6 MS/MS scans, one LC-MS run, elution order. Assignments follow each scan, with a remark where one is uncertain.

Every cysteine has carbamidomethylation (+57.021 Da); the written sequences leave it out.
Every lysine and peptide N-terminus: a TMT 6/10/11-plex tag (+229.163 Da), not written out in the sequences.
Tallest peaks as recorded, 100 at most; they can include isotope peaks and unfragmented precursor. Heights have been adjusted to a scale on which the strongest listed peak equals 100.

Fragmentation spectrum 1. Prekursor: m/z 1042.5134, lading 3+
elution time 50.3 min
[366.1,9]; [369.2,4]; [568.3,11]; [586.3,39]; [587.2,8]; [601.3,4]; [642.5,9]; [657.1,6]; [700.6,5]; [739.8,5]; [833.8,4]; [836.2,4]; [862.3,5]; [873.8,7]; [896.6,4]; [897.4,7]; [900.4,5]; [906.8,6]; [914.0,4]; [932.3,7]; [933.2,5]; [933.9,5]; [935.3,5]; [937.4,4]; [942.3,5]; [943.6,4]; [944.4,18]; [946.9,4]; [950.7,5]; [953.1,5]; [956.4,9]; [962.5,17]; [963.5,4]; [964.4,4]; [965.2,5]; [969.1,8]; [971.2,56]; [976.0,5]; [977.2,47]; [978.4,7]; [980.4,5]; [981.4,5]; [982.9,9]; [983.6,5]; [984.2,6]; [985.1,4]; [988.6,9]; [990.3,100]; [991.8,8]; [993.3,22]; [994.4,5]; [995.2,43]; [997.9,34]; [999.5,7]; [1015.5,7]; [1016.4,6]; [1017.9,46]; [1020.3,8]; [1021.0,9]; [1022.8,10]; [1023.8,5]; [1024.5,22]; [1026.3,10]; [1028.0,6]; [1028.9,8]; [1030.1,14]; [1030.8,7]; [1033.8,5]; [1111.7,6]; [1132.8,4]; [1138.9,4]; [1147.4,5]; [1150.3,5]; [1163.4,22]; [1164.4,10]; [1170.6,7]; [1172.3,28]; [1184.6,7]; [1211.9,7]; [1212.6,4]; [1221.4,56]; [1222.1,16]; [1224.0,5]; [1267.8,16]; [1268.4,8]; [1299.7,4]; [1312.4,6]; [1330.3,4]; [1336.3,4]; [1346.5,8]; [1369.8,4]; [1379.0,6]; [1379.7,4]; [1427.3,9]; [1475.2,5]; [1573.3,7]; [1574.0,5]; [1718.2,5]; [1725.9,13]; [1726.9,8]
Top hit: unknown

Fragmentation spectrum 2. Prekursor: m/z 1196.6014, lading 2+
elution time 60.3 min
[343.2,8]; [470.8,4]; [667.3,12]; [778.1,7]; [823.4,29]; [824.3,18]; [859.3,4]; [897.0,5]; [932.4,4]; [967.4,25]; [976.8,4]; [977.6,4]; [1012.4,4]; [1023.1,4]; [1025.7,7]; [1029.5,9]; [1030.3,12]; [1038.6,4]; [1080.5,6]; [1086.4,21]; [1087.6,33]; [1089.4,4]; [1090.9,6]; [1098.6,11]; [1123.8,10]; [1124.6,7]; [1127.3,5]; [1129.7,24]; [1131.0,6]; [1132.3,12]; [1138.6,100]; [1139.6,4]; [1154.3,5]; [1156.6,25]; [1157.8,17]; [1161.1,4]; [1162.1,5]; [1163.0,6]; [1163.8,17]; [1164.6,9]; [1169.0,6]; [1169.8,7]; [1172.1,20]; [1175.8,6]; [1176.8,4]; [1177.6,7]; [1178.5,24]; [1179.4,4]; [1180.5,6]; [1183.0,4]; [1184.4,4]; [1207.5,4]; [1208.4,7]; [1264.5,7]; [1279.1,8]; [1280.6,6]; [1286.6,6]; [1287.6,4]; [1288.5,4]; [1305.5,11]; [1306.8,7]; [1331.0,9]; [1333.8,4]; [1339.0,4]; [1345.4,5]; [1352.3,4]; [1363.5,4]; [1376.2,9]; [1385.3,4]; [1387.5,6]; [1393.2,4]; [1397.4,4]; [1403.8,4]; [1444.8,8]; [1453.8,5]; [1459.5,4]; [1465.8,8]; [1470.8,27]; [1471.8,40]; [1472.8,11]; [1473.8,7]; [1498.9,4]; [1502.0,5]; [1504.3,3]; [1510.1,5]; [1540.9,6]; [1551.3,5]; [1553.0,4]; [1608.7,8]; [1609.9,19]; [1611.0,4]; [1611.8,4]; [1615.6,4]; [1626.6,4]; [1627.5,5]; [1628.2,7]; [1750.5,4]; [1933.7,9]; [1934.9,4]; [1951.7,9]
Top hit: LPNLSS(+79.97)PSAEGPPGPPSGPAPR at M+1
Estimated probability: 0.65
Could also be: LPNLS(+79.97)SPSAEGPPGPPSGPAPR at M+1 [0.25]
Localization is not certain.
Marked peaks, assuming the first:
667.3,b4
778.1,y8
823.4,b6-H3PO4
824.3,b6-H3PO4 iso1
932.4,y10
967.4,y20-H2O++
1012.4,y11-NH3
1029.5,y11
1086.4,y12
1087.6,b8-H2O
1207.5,b10-H3PO4
1264.5,b11-H3PO4
1286.6,y14
1305.5,b10
1345.4,b11-NH3
1459.5,b12
1470.8,y16
1626.6,y18-H3PO4
1627.5,y18-H3PO4 iso1
1933.7,b18-H2O or y20-H2O
1951.7,y20 or b18

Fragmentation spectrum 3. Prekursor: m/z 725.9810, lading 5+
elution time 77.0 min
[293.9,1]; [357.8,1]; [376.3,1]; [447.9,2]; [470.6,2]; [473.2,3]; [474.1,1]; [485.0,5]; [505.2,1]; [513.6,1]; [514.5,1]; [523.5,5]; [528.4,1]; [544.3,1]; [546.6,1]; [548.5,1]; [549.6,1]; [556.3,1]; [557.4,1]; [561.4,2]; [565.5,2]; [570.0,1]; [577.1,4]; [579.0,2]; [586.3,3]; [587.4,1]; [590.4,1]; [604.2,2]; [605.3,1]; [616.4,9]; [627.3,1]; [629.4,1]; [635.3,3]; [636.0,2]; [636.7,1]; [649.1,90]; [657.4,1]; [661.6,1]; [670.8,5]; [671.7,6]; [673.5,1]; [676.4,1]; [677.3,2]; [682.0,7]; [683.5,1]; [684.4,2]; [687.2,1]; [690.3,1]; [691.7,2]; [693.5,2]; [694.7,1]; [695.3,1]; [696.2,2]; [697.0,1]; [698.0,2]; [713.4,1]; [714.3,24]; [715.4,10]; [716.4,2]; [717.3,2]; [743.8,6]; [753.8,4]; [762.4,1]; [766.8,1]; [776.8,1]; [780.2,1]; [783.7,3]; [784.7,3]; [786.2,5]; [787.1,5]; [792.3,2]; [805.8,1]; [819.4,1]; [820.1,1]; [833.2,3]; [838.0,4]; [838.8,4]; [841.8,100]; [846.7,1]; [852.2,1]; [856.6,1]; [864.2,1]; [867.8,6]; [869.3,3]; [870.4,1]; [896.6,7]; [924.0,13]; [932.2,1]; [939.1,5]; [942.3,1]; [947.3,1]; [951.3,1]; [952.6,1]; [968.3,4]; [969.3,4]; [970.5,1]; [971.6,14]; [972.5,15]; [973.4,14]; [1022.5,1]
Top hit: ENLQPQSSGVQGQVPIS(+79.97)PEPLQRPEMLK at M+1
Estimated probability: 0.85
Could also be: EN(+0.98)LQPQSSGVQGQVPIS(+79.97)PEPLQRPEMLK [0.05]
Deamidation and a 13C precursor both add about 1 Da.
Elemental formula: C149[13C]8H261N40[15N]2O51PS
Marked peaks, assuming the first:
473.2,b2
474.1,b2 iso1
586.3,b3
587.4,b3 iso1
616.4,y14-H3PO4+++
649.1,y14+++ or y15-H3PO4+++
714.3,b4
715.4,b4 iso1
841.8,b14++
971.6,y24+++
972.5,y14++

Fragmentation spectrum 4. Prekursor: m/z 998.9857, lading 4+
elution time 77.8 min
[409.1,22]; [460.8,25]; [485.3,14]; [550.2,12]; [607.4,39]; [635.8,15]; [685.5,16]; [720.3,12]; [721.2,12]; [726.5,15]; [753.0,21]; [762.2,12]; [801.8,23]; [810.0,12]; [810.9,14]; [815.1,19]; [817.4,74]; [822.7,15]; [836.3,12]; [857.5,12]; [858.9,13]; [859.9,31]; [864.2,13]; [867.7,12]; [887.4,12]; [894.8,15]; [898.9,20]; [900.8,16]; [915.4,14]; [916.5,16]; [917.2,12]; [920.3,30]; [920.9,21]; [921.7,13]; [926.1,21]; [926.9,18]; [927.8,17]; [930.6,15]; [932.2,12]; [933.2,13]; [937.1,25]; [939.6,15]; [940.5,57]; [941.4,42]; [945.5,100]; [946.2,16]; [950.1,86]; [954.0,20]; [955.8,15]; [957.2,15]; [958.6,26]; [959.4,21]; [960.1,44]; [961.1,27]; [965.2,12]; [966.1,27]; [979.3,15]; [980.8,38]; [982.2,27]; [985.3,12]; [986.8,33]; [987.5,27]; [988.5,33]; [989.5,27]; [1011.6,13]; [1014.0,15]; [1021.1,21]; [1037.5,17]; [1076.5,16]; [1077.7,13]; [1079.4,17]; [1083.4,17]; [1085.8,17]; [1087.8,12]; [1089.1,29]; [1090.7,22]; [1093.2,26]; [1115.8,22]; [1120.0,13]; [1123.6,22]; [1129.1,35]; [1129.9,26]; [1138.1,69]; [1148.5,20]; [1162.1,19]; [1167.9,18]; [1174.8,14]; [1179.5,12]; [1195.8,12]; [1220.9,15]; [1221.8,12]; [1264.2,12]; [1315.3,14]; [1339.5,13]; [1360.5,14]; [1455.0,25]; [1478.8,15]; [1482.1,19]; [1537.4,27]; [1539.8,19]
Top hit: RAS(+79.97)AGPAPGPVVTAEGLHPSLPS(+79.97)PTGNST(+79.97)PLGSSK
Estimated probability: 0.50
Could also be: RAS(+79.97)AGPAPGPVVTAEGLHPSLPSPT(+79.97)GNST(+79.97)PLGSSK [0.15]; RAS(+79.97)AGPAPGPVVTAEGLHPSLPS(+79.97)PTGNS(+79.97)TPLGSSK [0.10]; RAS(+79.97)AGPAPGPVVTAEGLHPSLPSPTGNS(+79.97)T(+79.97)PLGSSK [0.05]
Localization is not certain.
Marked peaks, assuming the first:
550.2,y3
607.4,y4
635.8,b11++
685.5,b12++
720.3,y5
817.4,y6
859.9,y14++
920.3,b7
920.9,b17++
940.5,b18-H3PO4++
987.5,y8-H3PO4
1089.1,b21-H3PO4++
1129.1,b21-H2O++
1138.1,b21++
1162.1,y20++
1339.5,y11-H2O
1537.4,y28++
1539.8,b29-H3PO4++

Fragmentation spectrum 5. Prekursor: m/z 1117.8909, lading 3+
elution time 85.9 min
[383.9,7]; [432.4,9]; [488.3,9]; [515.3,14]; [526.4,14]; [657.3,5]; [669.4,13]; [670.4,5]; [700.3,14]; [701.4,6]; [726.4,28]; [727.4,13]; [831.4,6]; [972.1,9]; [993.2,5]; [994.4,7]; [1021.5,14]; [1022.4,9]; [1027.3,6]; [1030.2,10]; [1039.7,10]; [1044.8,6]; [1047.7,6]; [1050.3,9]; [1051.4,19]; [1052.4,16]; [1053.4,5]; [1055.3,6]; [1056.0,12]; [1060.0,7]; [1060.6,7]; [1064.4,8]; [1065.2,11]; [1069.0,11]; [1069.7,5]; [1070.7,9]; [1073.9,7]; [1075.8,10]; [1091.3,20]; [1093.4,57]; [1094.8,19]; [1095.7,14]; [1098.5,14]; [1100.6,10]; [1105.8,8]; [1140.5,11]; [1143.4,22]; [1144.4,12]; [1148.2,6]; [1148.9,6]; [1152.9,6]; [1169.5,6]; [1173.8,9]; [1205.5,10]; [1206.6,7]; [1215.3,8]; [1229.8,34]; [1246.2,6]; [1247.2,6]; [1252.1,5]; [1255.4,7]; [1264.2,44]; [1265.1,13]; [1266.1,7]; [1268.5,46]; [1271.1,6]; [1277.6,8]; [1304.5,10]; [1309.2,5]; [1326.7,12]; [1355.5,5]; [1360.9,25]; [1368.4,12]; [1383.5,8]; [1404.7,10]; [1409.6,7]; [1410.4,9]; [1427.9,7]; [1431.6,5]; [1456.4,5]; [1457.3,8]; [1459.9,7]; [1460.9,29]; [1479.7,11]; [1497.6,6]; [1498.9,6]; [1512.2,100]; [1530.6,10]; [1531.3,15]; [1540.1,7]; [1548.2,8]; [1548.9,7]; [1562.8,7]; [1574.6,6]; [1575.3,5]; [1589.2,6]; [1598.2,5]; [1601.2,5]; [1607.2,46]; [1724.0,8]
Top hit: EEPDSENIPQELLSNLGHPES(+79.97)PPRK at M+1
Estimated probability: 0.85
Could also be: EEPDSENIPQELLS(+79.97)NLGHPESPPRK at M+1 [0.05]; EEPDSENIPQELLSN(+0.98)LGHPES(+79.97)PPRK [0.05]
Elemental formula: C136[13C]8H231N36[15N]2O51P
Marked peaks, assuming the first:
488.3,b2
515.3,y2-NH3
657.3,y9++
700.3,b4
701.4,b4 iso1
726.4,y4
727.4,y4 iso1
1021.5,y7-H3PO4
1030.2,b7
1056.0,y16++
1143.4,b8
1144.4,b8 iso1
1229.8,b20++
1264.2,b21-H3PO4++
1304.5,b21-NH3++ or b21-H2O++
1326.7,y21++
1368.4,b10
1409.6,y10-NH3
1410.4,b23++
1497.6,b11

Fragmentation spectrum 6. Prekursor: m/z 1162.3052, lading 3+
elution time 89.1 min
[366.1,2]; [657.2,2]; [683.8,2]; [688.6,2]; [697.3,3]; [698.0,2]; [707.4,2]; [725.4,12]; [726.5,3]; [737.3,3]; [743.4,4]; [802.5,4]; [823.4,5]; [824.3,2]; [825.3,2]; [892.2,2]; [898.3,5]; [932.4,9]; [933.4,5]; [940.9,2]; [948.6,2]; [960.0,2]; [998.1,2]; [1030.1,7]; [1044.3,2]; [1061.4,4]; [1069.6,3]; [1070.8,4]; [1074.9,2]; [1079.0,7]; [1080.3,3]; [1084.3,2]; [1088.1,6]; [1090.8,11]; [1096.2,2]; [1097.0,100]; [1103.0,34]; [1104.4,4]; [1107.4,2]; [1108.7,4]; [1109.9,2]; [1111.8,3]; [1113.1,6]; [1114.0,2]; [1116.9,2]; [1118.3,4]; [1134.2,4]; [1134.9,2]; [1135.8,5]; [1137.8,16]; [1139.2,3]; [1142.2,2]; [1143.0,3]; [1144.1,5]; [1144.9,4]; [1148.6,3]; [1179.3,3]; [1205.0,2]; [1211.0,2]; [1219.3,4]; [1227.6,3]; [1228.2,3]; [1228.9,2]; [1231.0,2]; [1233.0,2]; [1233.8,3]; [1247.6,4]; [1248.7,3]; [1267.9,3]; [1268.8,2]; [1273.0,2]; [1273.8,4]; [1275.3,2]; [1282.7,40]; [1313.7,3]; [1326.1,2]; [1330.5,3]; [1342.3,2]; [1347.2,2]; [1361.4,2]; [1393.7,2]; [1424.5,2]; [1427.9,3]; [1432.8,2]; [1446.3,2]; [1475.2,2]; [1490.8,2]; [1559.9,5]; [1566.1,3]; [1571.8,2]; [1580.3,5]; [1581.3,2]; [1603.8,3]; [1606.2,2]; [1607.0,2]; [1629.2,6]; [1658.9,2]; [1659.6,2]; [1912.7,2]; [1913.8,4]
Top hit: S(+79.97)KS(+79.97)PPKVPIVIQDDSLPAGPPPQIR at M+1
Estimated probability: 0.70
Could also be: SKS(+79.97)PPKVPIVIQDDS(+79.97)LPAGPPPQIR at M+1 [0.05]
Localization is not certain.
Marked peaks, assuming the first:
707.4,y6
802.5,y15++
823.4,b3-H3PO4
824.3,b3-H3PO4 iso1
932.4,y9
933.4,y9 iso1
1233.8,y21++
1247.6,y12
1248.7,y12 iso1
1282.7,y22++
1490.8,y14
1571.8,b7
1603.8,y15

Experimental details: Sample origin: Homo sapiens. The study examines how short (3 h) amino acid withdrawal remodels the phosphoproteome of cytosolic and nuclear fractions of HEK293T cells. Fractionated samples from fed and starved cells were combined by TMT labelling, enriched for phosphopeptides and split into high-pH fractions. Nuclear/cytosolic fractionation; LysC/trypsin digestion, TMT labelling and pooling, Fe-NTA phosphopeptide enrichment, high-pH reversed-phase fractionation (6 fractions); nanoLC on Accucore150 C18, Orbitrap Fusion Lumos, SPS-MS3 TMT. Sample details: strain: HEK293T; material: cells; extract: phosphopeptide enrichment (Fe-NTA); fraction: 6. The protease used was trypsin. Acquisition details: instrument Orbitrap Fusion Lumos, fragmentation CID. MS2 resolution: low (0.5 m/z tolerance).